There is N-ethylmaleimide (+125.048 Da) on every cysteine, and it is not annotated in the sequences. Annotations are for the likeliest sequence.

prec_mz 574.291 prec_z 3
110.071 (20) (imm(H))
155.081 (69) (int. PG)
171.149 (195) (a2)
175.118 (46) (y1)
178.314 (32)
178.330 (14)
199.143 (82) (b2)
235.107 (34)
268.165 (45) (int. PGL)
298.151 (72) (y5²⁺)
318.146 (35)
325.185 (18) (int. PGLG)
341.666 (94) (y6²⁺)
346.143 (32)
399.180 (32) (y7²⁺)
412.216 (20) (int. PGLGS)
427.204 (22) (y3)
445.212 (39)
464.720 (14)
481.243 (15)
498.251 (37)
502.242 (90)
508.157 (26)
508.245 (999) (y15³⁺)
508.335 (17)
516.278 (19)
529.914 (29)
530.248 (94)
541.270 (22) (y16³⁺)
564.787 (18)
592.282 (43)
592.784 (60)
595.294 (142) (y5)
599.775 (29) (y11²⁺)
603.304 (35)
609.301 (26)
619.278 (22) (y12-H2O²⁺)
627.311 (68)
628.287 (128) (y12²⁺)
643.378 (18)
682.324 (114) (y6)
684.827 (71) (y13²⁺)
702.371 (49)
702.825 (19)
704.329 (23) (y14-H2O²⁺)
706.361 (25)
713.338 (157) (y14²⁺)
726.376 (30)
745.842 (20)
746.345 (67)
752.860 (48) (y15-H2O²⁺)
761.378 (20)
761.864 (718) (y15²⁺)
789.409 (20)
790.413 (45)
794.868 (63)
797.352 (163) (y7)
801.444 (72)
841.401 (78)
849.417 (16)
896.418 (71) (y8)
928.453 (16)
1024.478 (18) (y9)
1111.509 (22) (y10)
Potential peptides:
* VVPGLGSSQVDSPAHDR (99%)
Formula: C72H117N23O26; Explained intensity: 72%; Protein: BY PROTMAP: gi|472587559|gb|EMS25055.1| Pab1 binding protein [Rhodosporidium toruloides NP11] gi|647398607|emb|CDR42659.1| RHTO0S07e02674g1_1 [Rhodosporidium toruloides] (FGENESH: predicted gene_7.56, A0A0K3CH13); Taxon: Rhodotorula toruloides; Measured neutral mass: 1719.851 Da; Residues whose order the peaks leave open: P13-A14, H15-D16

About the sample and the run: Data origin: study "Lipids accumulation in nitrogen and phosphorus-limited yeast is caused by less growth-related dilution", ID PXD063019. The study's record names Yarrowia lipolytica and Rhodotorula toruloides. Sample conditions: strain: IFO0880; material: cells; method: label-free data-dependent acquisition, Orbitrap Fusion Lumos. Proteins were cut into peptides with trypsin. Peptide fragmentation: HCD.